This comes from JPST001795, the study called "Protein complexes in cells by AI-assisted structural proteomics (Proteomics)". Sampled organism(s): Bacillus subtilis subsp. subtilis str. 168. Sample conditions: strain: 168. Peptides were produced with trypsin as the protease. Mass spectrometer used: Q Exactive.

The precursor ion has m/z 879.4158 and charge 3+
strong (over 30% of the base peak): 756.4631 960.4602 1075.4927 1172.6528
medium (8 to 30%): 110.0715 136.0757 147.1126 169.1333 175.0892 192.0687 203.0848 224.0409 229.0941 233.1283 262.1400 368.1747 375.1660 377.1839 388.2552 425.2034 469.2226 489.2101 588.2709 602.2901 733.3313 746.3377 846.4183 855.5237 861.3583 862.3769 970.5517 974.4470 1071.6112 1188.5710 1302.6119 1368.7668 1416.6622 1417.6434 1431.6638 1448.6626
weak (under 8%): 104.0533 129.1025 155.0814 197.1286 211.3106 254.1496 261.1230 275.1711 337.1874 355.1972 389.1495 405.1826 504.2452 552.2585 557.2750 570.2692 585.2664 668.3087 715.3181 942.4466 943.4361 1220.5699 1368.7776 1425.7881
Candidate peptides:
#1 VMHTTYLNPYNNITIDGTYYDK [99%]
PTMs: none
Elemental formula: C119H174N28O38S
Bond coverage: 17 of 21
Protein: Flagellar protein FliT (fliT, P39740)
Protein positions: 90-111
Species: Bacillus subtilis
Precursor neutral mass: 2635.226 Da
Stretches of unproven order: V1-H3, P9-Y10, G17-T18
Peak assignments: 147.11 is y1, 262.14 is y2, 425.20 is y3, 588.27 is y4, 746.34 is y6, 861.36 is y7, 974.45 is y8, 1075.49 is y9, 1188.57 is y10, 1302.61 is y11, 1416.66 is y12, 368.17 is b3, 469.22 is b4, 570.27 is b5, 733.33 is b6, 846.42 is b7, 960.46 is b8, 1220.57 is b10, 1448.66 is b12, 129.10 is y1-H2O, 552.26 is b5-H2O, 715.32 is b6-H2O, 942.45 is b8-H2O, 943.44 is b8-NH3, 229.09 is NN internal, 233.13 is PY-CO internal, 261.12 is PY internal, 375.17 is NPY internal, 489.21 is NPYN internal, 602.29 is PYNNI internal, 104.05 is imm(M), 110.07 is imm(H), 136.08 is imm(Y)